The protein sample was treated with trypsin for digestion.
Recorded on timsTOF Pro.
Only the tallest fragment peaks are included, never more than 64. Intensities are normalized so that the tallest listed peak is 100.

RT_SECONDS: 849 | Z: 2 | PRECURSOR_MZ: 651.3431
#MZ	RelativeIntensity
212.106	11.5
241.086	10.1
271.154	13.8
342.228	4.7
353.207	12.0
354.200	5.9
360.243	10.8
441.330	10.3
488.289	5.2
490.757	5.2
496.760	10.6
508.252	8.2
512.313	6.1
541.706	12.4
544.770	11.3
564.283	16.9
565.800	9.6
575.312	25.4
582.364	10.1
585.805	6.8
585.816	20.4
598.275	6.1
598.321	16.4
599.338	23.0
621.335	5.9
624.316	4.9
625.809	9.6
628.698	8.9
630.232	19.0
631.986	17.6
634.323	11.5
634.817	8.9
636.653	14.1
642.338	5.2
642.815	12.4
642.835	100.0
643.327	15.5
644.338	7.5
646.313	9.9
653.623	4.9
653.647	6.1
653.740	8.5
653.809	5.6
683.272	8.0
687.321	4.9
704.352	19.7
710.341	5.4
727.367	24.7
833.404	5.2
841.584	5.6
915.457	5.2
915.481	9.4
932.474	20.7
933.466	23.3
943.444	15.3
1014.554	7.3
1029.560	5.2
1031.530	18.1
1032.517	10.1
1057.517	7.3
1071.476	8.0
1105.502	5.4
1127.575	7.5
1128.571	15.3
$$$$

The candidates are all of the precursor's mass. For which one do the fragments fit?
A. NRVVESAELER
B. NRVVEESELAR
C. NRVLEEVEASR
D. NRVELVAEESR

B
Count the b and y ions that match: 8 for A, 12 for B, 5 for C and 5 for D.

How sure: very high
Labelled peaks: 271.154 = b2, 342.228 = a3, 488.289 = y4, 564.283 = b10²⁺, 575.312 = y5, 585.805 = y10-NH3²⁺, 598.321 = b5, 642.338 = precursor-H2O²⁺, 642.835 = precursor-NH3²⁺, 687.321 = y6-NH3, 704.352 = y6, 710.341 = b6-NH3, 727.367 = b6, 833.404 = y7, 915.457 = y8-NH3, 932.474 = y8, 943.444 = b8, 1031.530 = y9, 1127.575 = b10